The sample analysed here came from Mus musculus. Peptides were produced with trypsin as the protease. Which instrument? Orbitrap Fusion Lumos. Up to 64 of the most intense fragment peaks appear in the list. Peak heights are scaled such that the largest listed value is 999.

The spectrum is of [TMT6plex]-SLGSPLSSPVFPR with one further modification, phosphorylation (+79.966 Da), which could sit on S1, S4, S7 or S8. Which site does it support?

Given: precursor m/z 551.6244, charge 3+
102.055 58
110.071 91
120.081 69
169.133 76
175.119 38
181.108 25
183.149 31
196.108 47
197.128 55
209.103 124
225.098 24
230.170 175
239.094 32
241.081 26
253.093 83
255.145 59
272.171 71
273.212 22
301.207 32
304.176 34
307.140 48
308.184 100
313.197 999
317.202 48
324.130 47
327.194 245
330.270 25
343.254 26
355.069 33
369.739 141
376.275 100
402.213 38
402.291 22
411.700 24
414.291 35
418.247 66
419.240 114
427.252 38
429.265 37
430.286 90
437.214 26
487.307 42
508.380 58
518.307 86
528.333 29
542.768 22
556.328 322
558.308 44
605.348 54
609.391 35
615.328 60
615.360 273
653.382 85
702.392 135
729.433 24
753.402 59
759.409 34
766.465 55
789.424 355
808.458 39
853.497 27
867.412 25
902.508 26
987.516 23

The modification is placed on S4, which gives [TMT6plex]-SLGS[Phospho]PLSSPVFPR. S4 fits b1 at 317.202, b2 at 430.286 and b3 at 487.307; the alternative, S1, fails to. Evidence: y7 at 789.424 and y8 at 902.508. Fits S4. Does not fit S7. A modification at S4 accounts for y6 at 702.392, y7 at 789.424 and y8 at 902.508, whereas one at S8 does not.

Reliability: 0.99
Interpreted peaks:
120.081: Imm-F
175.119: y1
230.170: intact tag
255.145: y2-NH3
272.171: y2
308.184: y5++
317.202: b1
402.213: y3-NH3
402.291: a2
419.240: y3
430.286: b2
487.307: b3
518.307: y4
556.328: b4-H3PO4
615.360: y5
653.382: b5-H3PO4
702.392: y6
766.465: b6-H3PO4
789.424: y7
853.497: b7-H3PO4
902.508: y8